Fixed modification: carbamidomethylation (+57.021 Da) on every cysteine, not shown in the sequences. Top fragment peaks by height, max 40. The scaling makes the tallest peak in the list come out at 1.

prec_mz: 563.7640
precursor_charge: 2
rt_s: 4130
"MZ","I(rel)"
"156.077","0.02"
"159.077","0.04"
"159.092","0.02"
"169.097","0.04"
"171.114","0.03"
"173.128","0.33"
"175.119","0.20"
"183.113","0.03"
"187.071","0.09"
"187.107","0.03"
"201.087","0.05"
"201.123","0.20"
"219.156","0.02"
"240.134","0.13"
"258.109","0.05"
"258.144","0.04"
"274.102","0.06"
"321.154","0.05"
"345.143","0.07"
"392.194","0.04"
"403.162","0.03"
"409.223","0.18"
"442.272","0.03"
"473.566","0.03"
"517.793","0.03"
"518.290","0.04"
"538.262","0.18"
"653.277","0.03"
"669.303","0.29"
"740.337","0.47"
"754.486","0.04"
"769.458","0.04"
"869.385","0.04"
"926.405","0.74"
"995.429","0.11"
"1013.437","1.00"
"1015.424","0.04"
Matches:
  ISGEAMEAYR, probability 99%
Modified residues: none
Chemical formula: C47H75N13O17S
Monoisotopic mass: 1125.5125 Da
Precursor mass error: +0.9 ppm
Bonds covered: 8 of 9
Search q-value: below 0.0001
From protein: Glutamate synthase [NADPH] large chain (gltB, Q9HUD5)
Location: 1417-1426
Residues the ladder does not order: A8-Y9
Fragment annotation: 159.077 internal GE-CO; 173.128 a2; 175.119 y1; 183.113 b2-H2O; 187.071 internal GE; 201.087 internal EA; 201.123 b2; 240.134 b3-H2O; 258.109 internal GEA; 258.144 b3; 274.102 internal SGE; 321.154 y2-NH3; 345.143 internal SGEA; 392.194 y3-NH3; 403.162 internal AMEA; 409.223 y3; 538.262 y4; 669.303 y5; 740.337 y6; 869.385 y7; 926.405 y8; 995.429 y9-H2O; 1013.437 y9

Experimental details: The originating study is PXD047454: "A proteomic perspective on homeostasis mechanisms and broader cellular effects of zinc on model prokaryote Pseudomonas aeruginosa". Sample origin: Pseudomonas aeruginosa PAO1. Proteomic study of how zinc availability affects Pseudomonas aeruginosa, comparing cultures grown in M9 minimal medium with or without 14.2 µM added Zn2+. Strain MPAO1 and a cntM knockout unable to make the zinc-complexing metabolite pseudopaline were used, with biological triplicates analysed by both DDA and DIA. The sample: material: cells; medium: M9 minimal medium; time: 16 h (mid-log phase). The sample was digested using trypsin. The data come from Q Exactive.